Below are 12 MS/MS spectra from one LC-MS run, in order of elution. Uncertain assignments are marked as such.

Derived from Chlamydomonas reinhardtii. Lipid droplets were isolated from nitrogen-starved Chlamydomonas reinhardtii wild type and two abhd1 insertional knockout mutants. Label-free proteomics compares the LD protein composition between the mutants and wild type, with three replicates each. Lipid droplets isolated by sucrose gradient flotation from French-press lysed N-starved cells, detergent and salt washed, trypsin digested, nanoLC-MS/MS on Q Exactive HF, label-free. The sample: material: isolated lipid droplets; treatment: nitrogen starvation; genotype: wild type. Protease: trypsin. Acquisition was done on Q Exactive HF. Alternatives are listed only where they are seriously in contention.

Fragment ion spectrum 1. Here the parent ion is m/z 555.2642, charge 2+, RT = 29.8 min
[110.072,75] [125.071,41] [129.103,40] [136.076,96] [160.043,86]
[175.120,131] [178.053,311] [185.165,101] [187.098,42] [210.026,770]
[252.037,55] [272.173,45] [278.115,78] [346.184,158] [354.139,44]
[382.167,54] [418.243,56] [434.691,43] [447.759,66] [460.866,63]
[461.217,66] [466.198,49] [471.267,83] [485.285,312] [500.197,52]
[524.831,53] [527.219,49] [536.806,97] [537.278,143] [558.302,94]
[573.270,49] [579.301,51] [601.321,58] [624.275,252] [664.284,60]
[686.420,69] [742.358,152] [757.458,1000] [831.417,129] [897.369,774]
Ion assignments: 136.076 immonium Y; 175.120 y1+; 185.165 a2+; 346.184 y3+; 624.275 y5+; 897.369 y8+
Proposed peptides:
#1 LVGTDYN(deam)GNR - 0.98

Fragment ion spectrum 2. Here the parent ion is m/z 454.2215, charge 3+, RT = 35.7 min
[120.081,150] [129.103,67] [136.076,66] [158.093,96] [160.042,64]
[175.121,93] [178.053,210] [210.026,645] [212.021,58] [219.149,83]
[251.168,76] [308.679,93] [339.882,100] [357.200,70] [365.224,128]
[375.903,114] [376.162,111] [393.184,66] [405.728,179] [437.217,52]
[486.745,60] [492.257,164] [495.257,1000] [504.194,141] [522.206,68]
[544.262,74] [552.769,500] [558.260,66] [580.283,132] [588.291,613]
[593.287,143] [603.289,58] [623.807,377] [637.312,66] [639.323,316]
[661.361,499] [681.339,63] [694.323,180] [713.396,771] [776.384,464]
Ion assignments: 120.081 immonium F; 158.093 a2+; 175.121 y1+; 376.162 y2-NH3+; 393.184 y2+; 486.745 y7-NH3++; 492.257 y3+; 495.257 y7++; 544.262 y8-NH3++; 552.769 y8++; 588.291 y9++; 623.807 y10++; 639.323 y4+; 776.384 y5+
Proposed peptides:
#1 NAADGRHFVW(diox)R - 0.90

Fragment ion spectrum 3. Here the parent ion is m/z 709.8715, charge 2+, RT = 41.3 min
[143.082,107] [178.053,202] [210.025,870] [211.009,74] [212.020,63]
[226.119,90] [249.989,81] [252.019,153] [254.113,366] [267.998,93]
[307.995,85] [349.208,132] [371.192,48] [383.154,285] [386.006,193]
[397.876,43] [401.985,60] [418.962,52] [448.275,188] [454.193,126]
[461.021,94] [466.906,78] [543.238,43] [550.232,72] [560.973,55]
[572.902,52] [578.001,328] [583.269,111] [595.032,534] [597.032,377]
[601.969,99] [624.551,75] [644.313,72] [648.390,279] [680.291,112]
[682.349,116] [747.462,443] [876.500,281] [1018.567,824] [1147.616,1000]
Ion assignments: 143.082 internal AA; 254.113 b2-H2O+; 349.208 y3+; 371.192 internal AAEV; 383.154 b3-H2O+; 448.275 y4+; 454.193 b4-H2O+; 543.238 b5+; 648.390 y6+; 747.462 y7+; 876.500 y8+; 1018.567 y10+; 1147.616 y11+
Proposed peptides:
#1 (ac)-TQEAAEVTVVTTK - 0.85
#2 another sequence or form - 0.15

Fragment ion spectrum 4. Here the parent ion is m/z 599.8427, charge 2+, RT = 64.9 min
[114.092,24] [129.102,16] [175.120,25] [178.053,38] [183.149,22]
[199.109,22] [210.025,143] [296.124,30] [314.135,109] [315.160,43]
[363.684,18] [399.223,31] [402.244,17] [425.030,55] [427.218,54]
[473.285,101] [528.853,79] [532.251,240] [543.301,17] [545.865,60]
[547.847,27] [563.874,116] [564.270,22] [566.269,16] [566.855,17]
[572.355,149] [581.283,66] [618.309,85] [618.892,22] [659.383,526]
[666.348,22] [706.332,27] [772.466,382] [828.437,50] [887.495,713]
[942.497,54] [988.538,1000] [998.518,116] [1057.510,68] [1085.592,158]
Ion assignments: 175.120 y1+; 183.149 a2+; 199.109 internal PT; 296.124 internal PTD-H2O; 314.135 internal PTD; 399.223 a4+; 402.244 y3+; 427.218 b4+; 473.285 y4+; 543.301 y10++; 572.355 y5+; 659.383 y6+; 772.466 y7+; 887.495 y8+; 988.538 y9+; 1085.592 y10+
Proposed peptides:
#1 LPTDLSVAK(fo)AR - 0.90

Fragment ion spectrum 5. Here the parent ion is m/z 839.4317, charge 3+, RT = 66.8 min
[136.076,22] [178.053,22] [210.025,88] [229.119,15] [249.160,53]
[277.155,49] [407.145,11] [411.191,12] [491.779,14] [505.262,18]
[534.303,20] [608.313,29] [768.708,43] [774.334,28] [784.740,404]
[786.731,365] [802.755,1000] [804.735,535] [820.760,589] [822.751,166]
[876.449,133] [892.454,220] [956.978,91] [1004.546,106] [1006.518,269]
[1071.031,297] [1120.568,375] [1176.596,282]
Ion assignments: 136.076 immonium Y; 249.160 a2+; 277.155 b2+; 505.262 b4+; 534.303 y4+; 608.313 internal PARPAN(deam); 876.449 y8+; 892.454 y17++; 956.978 y18++; 1004.546 y9+; 1006.518 y19++; 1071.031 y20++; 1120.568 y21++; 1176.596 y11+
Proposed peptides:
#1 YLVEVEPARPAN(deam)GDKPSASPVYR - 0.85
#2 another sequence or form - 0.15

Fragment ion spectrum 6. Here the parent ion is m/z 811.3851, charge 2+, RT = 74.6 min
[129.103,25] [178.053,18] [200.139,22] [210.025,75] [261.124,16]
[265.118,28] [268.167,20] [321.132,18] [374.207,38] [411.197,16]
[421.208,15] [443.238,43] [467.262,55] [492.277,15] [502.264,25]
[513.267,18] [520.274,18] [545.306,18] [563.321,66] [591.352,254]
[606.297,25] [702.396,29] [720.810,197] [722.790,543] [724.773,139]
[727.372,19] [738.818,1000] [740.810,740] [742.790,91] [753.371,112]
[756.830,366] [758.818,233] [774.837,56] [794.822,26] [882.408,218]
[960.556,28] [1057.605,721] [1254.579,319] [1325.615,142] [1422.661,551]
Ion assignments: 443.238 y4+; 606.297 y5+; 753.371 y6+; 882.408 y7+; 1254.579 y11+; 1325.615 y12+; 1422.661 y13+
Proposed peptides:
#1 QAPAS(fo)SGIEFYGPNR - 0.45
#2 QAPASS(fo)GIEFYGPNR - 0.45
Same sequence; the site is what is uncertain.

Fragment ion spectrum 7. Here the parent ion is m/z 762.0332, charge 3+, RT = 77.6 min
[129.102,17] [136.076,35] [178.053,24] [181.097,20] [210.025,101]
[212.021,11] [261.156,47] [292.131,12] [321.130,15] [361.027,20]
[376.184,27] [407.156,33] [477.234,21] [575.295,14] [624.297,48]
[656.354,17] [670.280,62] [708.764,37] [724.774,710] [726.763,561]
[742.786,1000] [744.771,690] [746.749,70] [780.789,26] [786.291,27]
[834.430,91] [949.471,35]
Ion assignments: 129.102 y1-H2O+; 136.076 immonium Y; 261.156 y2+; 292.131 b2+; 376.184 y3+; 407.156 b3+; 477.234 y4+; 624.297 y5+; 834.430 y7+; 949.471 y8+
Proposed peptides:
#1 YQDFVKPGSANQDPIFTN(deam)NK - 0.85
#2 YQDFVKPGSANQDPIFTNN(deam)K - 0.05
Same sequence; the site is what is uncertain.

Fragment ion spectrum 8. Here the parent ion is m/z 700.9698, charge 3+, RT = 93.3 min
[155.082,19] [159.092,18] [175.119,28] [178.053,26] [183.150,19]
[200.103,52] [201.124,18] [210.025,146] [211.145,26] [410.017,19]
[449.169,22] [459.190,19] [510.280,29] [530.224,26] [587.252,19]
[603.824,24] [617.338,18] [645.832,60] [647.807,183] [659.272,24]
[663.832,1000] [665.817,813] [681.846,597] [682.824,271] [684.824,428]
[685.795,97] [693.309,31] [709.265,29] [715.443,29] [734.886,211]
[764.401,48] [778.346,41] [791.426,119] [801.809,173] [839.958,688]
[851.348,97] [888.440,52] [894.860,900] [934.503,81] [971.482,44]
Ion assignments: 159.092 immonium W; 175.119 y1+; 200.103 b3+; 778.346 y6+; 801.809 y13++; 851.348 y14++; 894.860 y15++
Proposed peptides:
#1 GAAISVWQNSGDDDSNWTR + a sodium ion in place of a proton (+21.982 Da) (site open) - 0.40
#2 another sequence or form - 0.60

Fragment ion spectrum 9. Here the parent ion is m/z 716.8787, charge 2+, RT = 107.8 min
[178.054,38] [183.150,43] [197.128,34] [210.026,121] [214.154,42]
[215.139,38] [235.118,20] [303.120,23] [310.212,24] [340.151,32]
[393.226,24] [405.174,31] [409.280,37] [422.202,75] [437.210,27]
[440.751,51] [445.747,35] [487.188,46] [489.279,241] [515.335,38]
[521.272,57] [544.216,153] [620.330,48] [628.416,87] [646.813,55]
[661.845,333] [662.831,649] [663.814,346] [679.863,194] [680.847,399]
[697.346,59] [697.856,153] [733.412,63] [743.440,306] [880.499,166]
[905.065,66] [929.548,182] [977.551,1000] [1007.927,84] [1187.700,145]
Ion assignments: 214.154 a2+; 340.151 b3-NH3+; 405.174 y3-NH3+; 422.202 y3+; 487.188 b4-NH3+; 521.272 y4+; 620.330 y5+; 733.412 y6+; 929.548 y8+
Proposed peptides:
#1 QLDM(ox)PVLVVW(diox)GK - 0.35
#2 another sequence or form - 0.65

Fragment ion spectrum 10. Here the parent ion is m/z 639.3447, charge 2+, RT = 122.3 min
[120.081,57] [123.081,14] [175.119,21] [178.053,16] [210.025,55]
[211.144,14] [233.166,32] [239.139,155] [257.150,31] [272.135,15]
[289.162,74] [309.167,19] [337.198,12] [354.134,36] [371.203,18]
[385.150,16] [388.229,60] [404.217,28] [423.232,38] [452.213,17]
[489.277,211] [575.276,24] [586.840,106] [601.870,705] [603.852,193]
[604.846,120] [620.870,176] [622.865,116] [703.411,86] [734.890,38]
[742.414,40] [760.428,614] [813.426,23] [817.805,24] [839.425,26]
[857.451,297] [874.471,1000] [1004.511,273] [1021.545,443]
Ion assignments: nothing assigned
Proposed peptides: no confident match

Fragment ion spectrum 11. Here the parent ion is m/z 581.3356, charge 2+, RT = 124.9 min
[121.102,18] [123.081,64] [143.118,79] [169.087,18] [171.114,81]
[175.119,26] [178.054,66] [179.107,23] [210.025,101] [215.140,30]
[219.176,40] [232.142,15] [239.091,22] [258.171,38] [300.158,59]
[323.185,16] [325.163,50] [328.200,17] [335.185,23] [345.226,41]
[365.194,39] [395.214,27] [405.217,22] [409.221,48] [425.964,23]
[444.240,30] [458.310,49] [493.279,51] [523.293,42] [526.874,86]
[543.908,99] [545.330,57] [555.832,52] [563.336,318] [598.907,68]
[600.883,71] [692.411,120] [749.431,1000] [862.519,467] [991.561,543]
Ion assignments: nothing assigned
Proposed peptides: none found

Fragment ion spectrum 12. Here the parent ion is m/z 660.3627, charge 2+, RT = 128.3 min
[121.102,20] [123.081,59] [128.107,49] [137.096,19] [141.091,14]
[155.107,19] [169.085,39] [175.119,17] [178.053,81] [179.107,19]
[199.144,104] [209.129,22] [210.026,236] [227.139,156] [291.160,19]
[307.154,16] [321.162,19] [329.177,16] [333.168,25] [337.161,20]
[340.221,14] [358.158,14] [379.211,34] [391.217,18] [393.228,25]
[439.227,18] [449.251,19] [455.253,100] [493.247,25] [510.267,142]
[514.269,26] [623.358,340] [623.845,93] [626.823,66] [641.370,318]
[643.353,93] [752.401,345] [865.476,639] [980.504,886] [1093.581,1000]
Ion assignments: 128.107 a1+; 175.119 y1+; 199.144 a2+; 209.129 b2-H2O+; 227.139 b2+; 321.162 y2-NH3+; 340.221 b3+; 358.158 internal DLE; 439.227 y3+; 455.253 b4+; 493.247 y4-NH3+; 510.267 y4+; 623.358 y5+; 752.401 y6+; 865.476 y7+; 980.504 y8+; 1093.581 y9+
Proposed peptides:
#1 (ac)-LALDLEIATYR - 0.40
#2 (ac)-LALDIEIATYR - 0.40
#3 another sequence or form - 0.20
The sequence fits with Ile and with Leu.